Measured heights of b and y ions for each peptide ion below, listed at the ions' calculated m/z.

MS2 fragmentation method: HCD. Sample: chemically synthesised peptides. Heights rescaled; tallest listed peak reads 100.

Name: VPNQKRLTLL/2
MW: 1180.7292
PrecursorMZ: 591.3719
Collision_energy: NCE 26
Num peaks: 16
132.10 2 y1
197.13 5 b2
245.19 2 y2
439.23 2 b4
469.28 8 b8^2
493.31 16 y8^2
525.82 24 b9^2
541.84 100 y9^2
567.32 3 b5
615.42 4 y5
743.51 5 y6
836.51 2 b7
871.57 5 y7
937.56 2 b8
985.62 10 y8
1082.67 3 y9

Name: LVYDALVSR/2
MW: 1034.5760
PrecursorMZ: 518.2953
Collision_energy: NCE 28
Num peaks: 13
175.12 1 y1
213.16 35 b2
262.15 4 y2
361.22 7 y3
376.22 2 b3
412.22 6 y7^2
474.30 7 y4
491.25 1 b4
545.34 17 y5
562.29 1 b5
660.37 22 y6
823.43 100 y7
922.50 7 y8

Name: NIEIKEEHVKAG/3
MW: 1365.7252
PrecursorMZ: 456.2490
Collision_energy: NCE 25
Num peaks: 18
147.08 1 y2
228.13 14 b2
256.15 2 y5^2
275.17 6 y3
320.67 3 y6^2
357.18 3 b3
374.24 3 y4
385.20 2 y7^2
449.24 10 y8^2
505.79 21 y9^2
511.30 3 y5
570.31 100 y10^2
610.84 2 b10^2
626.85 12 y11^2
640.34 2 y6
727.40 2 b6
769.38 4 y7
897.48 3 y8

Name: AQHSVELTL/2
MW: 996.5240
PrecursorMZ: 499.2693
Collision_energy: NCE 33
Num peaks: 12
132.10 62 y1
200.10 7 b2
233.15 82 y2
326.66 6 b6^2
337.16 29 b3
383.20 3 b7^2
424.19 29 b4
433.72 6 b8^2
523.26 22 b5
652.30 100 b6
765.39 42 b7
866.44 7 b8

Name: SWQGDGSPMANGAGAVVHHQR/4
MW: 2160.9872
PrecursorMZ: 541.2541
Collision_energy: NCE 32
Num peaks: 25
175.12 48 y1
274.12 57 b2
289.15 18 y4^2
303.18 19 y2
338.69 11 y5^2
388.22 15 y6^2
402.18 10 b3
440.24 48 y3
452.25 62 y8^2
482.25 65 y14^3
487.77 31 y9^2
511.26 11 y15^3
516.28 91 y10^2
573.30 62 y11^2
577.30 70 y4
608.82 100 y12^2
674.34 36 y13^2
676.36 68 y5
718.28 27 b7
722.86 57 y14^2
775.43 36 y6
846.47 11 y7
903.49 42 y8
946.37 8 b9
1031.55 10 y10

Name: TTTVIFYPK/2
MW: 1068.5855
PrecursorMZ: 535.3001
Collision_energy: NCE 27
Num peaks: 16
147.11 2 y1
203.10 46 b2
244.17 30 y2
304.15 5 b3
334.19 2 y5^2
383.73 2 y6^2
403.22 5 b4
407.23 16 y3
434.25 3 y7^2
484.78 2 y8^2
516.30 1 b5
554.30 25 y4
667.38 61 y5
766.45 36 y6
867.50 100 y7
968.55 6 y8

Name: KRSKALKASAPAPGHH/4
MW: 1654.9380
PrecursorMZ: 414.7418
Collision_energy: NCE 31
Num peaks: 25
156.08 38 y1
224.11 48 y4^2
286.19 1 b5^2
293.14 13 y2
308.15 6 y6^2
342.73 2 b6^2
347.89 4 b10^3
350.16 15 y3
380.24 55 b11^3
403.92 7 b12^3
406.78 4 b7^2
442.30 11 b8^2
447.21 95 y4
485.81 6 b9^2
500.33 2 b4
518.25 9 y5
521.33 100 b10^2
569.86 5 b11^2
571.37 3 b5
605.37 16 b12^2
615.30 3 y6
682.41 1 b14^2
684.45 4 b6
812.55 2 b7
883.58 2 b8

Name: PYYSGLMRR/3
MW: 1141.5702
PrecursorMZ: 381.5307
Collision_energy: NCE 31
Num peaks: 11
175.12 30 y1
261.12 5 b2
316.69 6 y5^2
331.22 2 y2
360.20 21 y6^2
441.73 80 y7^2
462.26 4 y3
523.27 100 y8^2
632.37 5 y5
719.40 17 y6
882.46 3 y7

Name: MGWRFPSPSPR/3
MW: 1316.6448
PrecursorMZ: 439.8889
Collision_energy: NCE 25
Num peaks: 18
175.12 2 y1
189.07 4 b2
228.63 6 y4^2
272.17 2 y2
320.67 2 y6^2
339.66 2 b5^2
359.20 3 y3
388.19 3 b6^2
394.21 1 y7^2
431.71 4 b7^2
456.26 29 y4
472.26 4 y8^2
543.29 5 y5
565.30 22 y9^2
593.81 100 y10^2
640.34 4 y6
678.32 4 b5
862.40 3 b7

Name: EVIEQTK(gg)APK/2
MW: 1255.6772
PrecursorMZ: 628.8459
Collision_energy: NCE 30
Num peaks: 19
147.11 7 y1
229.12 66 b2
244.17 45 y2
315.20 30 y3
342.20 13 b3
393.73 4 y6^2
458.25 8 y7^2
471.24 6 b4
514.79 35 y8^2
557.34 21 y4
564.32 2 y9^2
599.30 4 b5
658.39 49 y5
700.35 3 b6
786.45 59 y6
915.49 100 y7
942.49 2 b7
1013.53 3 b8
1028.57 61 y8